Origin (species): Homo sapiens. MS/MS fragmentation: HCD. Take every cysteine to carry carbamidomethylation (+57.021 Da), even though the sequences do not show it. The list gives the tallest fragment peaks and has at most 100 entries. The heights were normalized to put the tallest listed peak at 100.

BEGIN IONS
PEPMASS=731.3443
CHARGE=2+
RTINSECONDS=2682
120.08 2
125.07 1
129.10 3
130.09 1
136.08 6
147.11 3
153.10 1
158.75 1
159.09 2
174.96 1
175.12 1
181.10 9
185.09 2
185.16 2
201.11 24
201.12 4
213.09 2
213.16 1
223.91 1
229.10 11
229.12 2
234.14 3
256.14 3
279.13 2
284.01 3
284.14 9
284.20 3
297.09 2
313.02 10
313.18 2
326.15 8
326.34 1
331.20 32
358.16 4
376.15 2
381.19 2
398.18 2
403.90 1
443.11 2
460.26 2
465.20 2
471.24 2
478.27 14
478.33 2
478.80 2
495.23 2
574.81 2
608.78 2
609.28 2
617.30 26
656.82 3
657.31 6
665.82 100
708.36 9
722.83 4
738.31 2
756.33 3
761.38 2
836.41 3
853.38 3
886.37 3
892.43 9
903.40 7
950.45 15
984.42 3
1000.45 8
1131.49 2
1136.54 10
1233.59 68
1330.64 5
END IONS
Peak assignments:
ion	m/z
y1	147.11
y2	234.14
y3	331.20
y4	478.27
y6	708.36
y7	836.41
y8	950.45
y9	1136.54
y10	1233.59
y10^2	617.30
y11	1330.64
y11^2	665.82
b2	229.10
b3	326.15
b8	984.42
b9	1131.49
y1-H2O	129.10
y1-NH3	130.09
y3-H2O	313.18
y4-H2O	460.26
y10-NH3^2	608.78
y11-H2O^2	656.82
y11-NH3^2	657.31
a2	201.11
precursor-NH3^2	722.83
internal-PS	185.09
internal-PW-CO	256.14
internal-PW	284.14
internal-PPW	381.19
internal-PWN	398.18
internal-PPWN	495.23
internal-PWNQTE	756.33
immonium F	120.08
immonium W	159.09
y10-NH3^2 isotope	609.28
Peptide call: MPPWNQTEFPSK (confident)
Mods: none; Chemical formula: C67H96N16O19S; Theoretical neutral mass: 1460.6758 Da; Explained intensity: 79%; Source protein: Cell division cycle-associated protein 3 (CDCA3, Q99618); Organism: Homo sapiens